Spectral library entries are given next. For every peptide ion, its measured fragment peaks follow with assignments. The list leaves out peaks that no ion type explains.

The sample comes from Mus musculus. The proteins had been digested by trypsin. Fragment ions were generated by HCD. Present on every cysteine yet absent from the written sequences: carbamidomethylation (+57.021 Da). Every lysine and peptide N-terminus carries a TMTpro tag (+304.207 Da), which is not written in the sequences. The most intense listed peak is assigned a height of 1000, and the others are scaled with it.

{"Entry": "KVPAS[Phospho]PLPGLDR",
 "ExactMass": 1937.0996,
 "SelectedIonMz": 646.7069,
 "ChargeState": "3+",
 "MZ": [175.12, 305.21, 369.26, 418.80, 502.84, 537.35, 540.28, 557.30, 614.05, 642.42, 691.41, 767.44, 836.59, 1004.55, 1103.62],
 "rel": [210, 77, 203, 397, 70, 463, 73, 242, 1000, 120, 47, 503, 62, 341, 60],
 "label": ["y1", "whole tag", "b1++", "b2++", "b4++", "b5-H3PO4++", "y5-NH3", "y5", "p-H3PO4+++", "b7-H3PO4++", "b7++", "y7", "b2", "y10-H3PO4", "y11-H3PO4"]}
Conf.: 0.99